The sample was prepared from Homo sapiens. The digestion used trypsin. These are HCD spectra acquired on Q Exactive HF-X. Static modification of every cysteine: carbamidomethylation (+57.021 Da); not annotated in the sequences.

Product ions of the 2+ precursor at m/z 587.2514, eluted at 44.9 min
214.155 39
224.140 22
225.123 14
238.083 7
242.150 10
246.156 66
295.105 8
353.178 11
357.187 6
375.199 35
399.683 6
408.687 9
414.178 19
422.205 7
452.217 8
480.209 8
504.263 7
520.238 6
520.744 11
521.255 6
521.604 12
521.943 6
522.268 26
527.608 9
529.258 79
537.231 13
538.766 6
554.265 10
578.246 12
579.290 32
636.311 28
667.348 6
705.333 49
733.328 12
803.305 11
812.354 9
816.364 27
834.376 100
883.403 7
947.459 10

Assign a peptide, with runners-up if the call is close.
- QLES(+79.97)GGFEAR	very high, 99%

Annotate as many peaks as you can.
a2 (214.155) | b2-H2O (224.140) | b2-NH3 (225.123) | b2 (242.150) | y2 (246.156) | y3-H2O (357.187) | y3 (375.199) | y4-H2O (504.263) | y4 (522.268) | parent-H2O 2+ (578.246) | y5 (579.290) | y6 (636.311) | y7-H3PO4 (705.333) | y7 (803.305) | y8-H3PO4 (834.376) | y9-H3PO4 (947.459)

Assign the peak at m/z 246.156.
It is y2 at m/z 246.156: the last 2 residues (AR), charge 1+.

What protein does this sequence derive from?
Exocyst complex component 8 (EXOC8, Q8IYI6), residues 16 to 25.